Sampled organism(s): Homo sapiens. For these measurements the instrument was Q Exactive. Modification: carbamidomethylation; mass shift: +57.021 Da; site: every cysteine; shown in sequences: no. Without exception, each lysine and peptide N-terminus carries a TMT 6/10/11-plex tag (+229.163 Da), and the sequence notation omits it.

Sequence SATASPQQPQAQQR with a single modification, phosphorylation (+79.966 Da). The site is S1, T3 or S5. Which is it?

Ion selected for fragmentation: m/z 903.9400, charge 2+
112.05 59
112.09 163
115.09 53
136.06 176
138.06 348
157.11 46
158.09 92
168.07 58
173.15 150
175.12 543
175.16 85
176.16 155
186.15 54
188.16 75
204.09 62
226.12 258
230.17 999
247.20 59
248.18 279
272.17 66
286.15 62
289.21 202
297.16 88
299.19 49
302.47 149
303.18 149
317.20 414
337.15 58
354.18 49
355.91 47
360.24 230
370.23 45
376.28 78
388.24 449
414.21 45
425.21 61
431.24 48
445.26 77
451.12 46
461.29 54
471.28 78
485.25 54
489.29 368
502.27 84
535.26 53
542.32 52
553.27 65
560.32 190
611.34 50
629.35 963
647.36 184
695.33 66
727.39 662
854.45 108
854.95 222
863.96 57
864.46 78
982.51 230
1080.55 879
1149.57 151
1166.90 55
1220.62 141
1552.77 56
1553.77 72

Localized to S5: SATAS(ph)PQQPQAQQR. The site that agrees with b3 at 489.29 and b4 at 560.32 is S5 and not T3. Take b1 at 317.20, b2 at 388.24 and b3 at 489.29: this evidence fits S5 and not S1.

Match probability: 99%
Assignments: [(175.12, "y1"), (303.18, "y2"), (431.24, "y3"), (502.27, "y4"), (727.39, "y6"), (1080.55, "y9"), (317.20, "b1"), (388.24, "b2"), (489.29, "b3"), (560.32, "b4"), (157.11, "y1-H2O"), (158.09, "y1-NH3"), (286.15, "y2-NH3"), (414.21, "y3-NH3"), (485.25, "y4-NH3"), (1149.57, "y10-H3PO4"), (1220.62, "y11-H3PO4"), (370.23, "b2-H2O"), (471.28, "b3-H2O"), (542.32, "b4-H2O"), (629.35, "b5-H3PO4"), (982.51, "b8-H3PO4"), (289.21, "a1"), (360.24, "a2"), (461.29, "a3"), (854.95, "p-H3PO4(2+)"), (226.12, "int(PQ)"), (297.16, "int(PQA)"), (354.18, "int(PQQ)"), (425.21, "int(QPQA)"), (553.27, "int(PQAQQ)"), (112.09, "imm. R-NH3"), (230.17, "intact tag")]